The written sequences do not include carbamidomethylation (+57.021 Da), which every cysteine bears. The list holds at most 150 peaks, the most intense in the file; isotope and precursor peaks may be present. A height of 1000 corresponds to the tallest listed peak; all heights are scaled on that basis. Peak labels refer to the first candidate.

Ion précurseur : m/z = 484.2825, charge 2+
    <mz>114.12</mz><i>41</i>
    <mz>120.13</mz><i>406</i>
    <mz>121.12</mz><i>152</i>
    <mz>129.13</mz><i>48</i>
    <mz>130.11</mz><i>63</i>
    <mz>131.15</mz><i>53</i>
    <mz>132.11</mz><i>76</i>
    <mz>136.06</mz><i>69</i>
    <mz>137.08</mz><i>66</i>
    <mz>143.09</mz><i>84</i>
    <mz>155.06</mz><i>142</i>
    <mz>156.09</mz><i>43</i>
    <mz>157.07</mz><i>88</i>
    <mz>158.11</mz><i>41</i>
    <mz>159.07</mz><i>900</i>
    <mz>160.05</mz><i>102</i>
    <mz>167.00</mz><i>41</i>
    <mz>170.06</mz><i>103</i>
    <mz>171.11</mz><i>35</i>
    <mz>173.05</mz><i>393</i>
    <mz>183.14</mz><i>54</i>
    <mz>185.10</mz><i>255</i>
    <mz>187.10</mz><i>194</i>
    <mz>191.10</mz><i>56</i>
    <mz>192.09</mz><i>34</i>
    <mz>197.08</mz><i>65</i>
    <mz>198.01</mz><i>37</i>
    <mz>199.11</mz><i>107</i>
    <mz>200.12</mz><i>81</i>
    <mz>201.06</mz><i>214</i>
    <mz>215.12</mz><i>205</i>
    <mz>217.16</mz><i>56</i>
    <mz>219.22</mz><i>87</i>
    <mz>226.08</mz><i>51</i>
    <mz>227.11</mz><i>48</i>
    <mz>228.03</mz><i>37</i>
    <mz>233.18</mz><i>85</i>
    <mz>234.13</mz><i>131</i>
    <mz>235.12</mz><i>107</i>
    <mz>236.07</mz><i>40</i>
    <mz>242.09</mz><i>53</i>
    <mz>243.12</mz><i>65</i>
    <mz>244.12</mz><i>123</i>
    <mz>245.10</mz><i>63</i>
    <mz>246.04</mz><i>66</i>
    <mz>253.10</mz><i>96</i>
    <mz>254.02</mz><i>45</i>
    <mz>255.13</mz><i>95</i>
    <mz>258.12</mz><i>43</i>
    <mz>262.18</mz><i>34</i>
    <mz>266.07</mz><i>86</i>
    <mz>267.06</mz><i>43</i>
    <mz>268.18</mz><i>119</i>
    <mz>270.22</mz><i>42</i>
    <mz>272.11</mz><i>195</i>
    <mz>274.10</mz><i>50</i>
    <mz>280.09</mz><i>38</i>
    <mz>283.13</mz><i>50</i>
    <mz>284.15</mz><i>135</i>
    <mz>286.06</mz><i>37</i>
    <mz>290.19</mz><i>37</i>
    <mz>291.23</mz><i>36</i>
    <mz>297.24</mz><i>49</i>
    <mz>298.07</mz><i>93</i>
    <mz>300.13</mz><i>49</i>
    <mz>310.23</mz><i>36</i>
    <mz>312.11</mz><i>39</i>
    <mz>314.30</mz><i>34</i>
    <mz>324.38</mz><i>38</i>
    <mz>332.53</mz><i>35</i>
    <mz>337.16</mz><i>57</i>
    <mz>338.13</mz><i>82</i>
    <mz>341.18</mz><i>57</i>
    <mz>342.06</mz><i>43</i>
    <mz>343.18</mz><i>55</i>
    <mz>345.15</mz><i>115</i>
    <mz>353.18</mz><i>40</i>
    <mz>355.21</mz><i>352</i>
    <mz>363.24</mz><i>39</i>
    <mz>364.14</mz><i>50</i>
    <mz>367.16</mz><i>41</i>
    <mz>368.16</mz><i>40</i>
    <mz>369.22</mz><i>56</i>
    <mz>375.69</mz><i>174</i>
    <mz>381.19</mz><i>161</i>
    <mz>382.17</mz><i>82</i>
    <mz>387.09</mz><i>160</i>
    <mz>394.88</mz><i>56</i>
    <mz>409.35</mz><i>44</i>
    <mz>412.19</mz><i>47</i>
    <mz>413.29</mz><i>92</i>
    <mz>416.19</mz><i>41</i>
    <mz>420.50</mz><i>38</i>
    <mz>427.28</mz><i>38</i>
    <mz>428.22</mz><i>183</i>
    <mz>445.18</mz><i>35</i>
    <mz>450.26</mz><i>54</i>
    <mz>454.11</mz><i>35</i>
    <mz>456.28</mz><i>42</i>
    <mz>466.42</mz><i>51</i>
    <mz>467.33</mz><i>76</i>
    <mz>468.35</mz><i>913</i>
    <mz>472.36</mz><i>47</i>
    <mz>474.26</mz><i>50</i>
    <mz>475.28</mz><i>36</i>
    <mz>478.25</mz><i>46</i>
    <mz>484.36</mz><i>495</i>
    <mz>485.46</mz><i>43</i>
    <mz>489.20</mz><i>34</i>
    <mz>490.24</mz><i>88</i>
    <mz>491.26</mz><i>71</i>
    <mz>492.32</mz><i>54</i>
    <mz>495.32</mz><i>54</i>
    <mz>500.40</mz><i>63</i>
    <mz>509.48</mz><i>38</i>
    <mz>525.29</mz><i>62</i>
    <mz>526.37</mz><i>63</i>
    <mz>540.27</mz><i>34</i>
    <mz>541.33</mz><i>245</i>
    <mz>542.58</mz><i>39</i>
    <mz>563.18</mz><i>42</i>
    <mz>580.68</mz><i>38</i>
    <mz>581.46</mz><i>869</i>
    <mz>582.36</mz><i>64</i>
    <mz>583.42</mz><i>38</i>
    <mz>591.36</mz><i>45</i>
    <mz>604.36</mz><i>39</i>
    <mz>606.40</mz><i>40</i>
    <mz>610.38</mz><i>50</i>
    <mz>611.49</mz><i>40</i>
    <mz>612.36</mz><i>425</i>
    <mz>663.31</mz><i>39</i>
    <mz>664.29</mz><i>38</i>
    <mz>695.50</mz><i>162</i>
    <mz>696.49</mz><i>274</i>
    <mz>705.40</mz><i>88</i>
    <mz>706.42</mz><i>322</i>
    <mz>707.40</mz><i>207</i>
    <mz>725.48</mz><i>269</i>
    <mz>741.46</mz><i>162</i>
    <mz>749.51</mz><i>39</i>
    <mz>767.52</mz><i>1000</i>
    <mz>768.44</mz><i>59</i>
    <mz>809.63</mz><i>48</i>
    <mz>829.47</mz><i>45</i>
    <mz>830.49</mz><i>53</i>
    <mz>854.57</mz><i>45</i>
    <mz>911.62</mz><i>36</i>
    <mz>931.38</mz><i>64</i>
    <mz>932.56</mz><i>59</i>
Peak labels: Imm-W 159.07, a2 173.05, b2-H2O 183.14, y1 185.10, b2 201.06, y2-H2O 266.07, y2 284.15, y3-NH3 338.13, y3 355.21, b3-H2O 369.22, b3 387.09, y4 468.35, y5 581.46, y5 isotope 582.36, y6 767.52, y6 isotope 768.44
Possible identities:
- AEWLLAVR[+10.0083]	confident
Mods: a heavy SILAC label on R8; Error: -2.2 ppm; Share of listed intensity explained: 34%; Bond coverage: 6 of 7; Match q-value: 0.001; Neutral mass: 966.550 Da

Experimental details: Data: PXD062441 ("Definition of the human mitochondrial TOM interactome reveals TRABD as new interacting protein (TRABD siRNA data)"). Species sampled: Homo sapiens. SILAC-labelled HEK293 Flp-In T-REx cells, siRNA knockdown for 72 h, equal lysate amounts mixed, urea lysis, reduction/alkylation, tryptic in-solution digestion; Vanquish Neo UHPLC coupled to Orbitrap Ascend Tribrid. Proteolytic enzyme: trypsin. Instrument used: Orbitrap Ascend. Fragmentation used: HCD. MS2 resolution: low (0.5 m/z tolerance).